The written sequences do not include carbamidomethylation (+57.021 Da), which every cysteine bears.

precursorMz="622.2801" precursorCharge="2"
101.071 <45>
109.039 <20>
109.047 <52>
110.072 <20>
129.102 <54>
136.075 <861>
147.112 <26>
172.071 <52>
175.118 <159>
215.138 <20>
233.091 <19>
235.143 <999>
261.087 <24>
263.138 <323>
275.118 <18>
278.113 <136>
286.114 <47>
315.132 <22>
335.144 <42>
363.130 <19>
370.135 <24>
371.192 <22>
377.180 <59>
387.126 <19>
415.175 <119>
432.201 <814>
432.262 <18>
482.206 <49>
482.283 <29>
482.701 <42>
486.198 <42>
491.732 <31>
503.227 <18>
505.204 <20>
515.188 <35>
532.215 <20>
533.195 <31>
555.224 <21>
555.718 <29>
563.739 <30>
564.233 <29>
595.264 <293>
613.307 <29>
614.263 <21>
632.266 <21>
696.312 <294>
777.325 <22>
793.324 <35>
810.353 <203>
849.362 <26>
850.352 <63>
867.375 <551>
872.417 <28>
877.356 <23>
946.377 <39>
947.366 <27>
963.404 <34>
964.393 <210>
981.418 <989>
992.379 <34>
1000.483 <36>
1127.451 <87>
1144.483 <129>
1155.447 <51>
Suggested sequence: VYNGNTYPCR 0.99
Elemental formula: C53H78N16O17S
Calculated monoisotopic mass: 1242.5452 Da
Matched intensity: 86%
Bonds covered: 8 of 9
Organism: Marchantia polymorpha
Measured neutral mass: 1242.546 Da
Order not fixed by the main ion series: P8-C9
Ion assignments:
101.071 <45> [none]
109.039 <20> [none]
109.047 <52> [none]
110.072 <20> [none]
129.102 <54> [none]
136.075 <861> [imm Y]
147.112 <26> [none]
172.071 <52> [internal NG]
175.118 <159> [y1+]
215.138 <20> [none]
233.091 <19> [none]
235.143 <999> [a2+]
261.087 <24> [none]
263.138 <323> [b2+]
275.118 <18> [none]
278.113 <136> [internal YN]
286.114 <47> [internal NGN]
315.132 <22> [none]
335.144 <42> [none]
363.130 <19> [none]
370.135 <24> [none]
371.192 <22> [none]
377.180 <59> [b3+]
387.126 <19> [none]
415.175 <119> [y3-NH3+]
432.201 <814> [y3+]
432.262 <18> [none]
482.206 <49> [y8-H2O++]
482.283 <29> [none]
482.701 <42> [y8-NH3++]
486.198 <42> [none]
491.732 <31> [none]
503.227 <18> [none]
505.204 <20> [none]
515.188 <35> [none]
532.215 <20> [none]
533.195 <31> [none]
555.224 <21> [none]
555.718 <29> [none]
563.739 <30> [y9-H2O++]
564.233 <29> [y9-NH3++]
595.264 <293> [y4+]
613.307 <29> [none]
614.263 <21> [none]
632.266 <21> [b6-NH3+]
696.312 <294> [y5+]
777.325 <22> [none]
793.324 <35> [y6-NH3+]
810.353 <203> [y6+]
849.362 <26> [y7-H2O+]
850.352 <63> [y7-NH3+]
867.375 <551> [y7+]
872.417 <28> [none]
877.356 <23> [none]
946.377 <39> [none]
947.366 <27> [none]
963.404 <34> [y8-H2O+]
964.393 <210> [y8-NH3+]
981.418 <989> [y8+]
992.379 <34> [none]
1000.483 <36> [none]
1127.451 <87> [y9-NH3+]
1144.483 <129> [y9+]
1155.447 <51> [none]

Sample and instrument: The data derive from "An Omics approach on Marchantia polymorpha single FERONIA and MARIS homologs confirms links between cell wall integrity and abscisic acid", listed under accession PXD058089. Biological source: Marchantia polymorpha. Conditions of this sample: run type: fraction series; material: thallus with rhizoids; pooled conditions: Tak-1, Tak-2, Mpfer-1, Mpmri-1; extract: strong cation exchange fractionation; fraction: SCX fraction 7. Protease used: trypsin. Instrument = Q Exactive Plus; fragmentation = HCD.